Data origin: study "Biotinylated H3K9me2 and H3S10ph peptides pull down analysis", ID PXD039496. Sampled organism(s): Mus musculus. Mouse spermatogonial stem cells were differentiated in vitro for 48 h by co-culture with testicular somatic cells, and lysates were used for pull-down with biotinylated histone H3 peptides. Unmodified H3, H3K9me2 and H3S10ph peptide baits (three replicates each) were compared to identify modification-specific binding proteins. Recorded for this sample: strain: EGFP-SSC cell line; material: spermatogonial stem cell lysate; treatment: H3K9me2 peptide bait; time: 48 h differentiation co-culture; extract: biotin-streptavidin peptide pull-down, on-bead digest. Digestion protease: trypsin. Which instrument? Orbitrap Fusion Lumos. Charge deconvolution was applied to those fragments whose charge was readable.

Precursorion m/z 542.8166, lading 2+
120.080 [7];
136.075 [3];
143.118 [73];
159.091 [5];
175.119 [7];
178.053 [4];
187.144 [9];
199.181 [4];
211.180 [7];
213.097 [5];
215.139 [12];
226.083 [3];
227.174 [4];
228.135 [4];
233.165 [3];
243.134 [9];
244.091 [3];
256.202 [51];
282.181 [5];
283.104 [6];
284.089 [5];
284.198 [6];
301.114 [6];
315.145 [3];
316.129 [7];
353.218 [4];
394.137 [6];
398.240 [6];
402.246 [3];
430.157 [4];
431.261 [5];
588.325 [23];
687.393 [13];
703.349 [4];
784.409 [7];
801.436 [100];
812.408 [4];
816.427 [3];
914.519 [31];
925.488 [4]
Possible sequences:
1) (+57.02)-LLNVWQVR: 0.85
Formula: C50H81N15O12; Theoretical neutral mass: 1083.6189 Da; Error: -0.2 ppm; Share of listed intensity explained: 71%; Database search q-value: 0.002; Protein's organism: Mus musculus; Observed mass: 1083.619 Da; Order not shown by the fragments: Q6-V7
Marked peaks: 175.119 y1 +R | 402.246 y3 +QV | 588.325 y4 +W | 687.393 y5 +V | 801.436 y6 +N | 914.519 y7 +L | 284.198 b2 +(+57.02)-LL | 398.240 b3 +N | 784.409 y6-NH3 | 143.118 a1 | 256.202 a2 | 228.135 int LN | 315.145 int WQ | 159.091 imm. W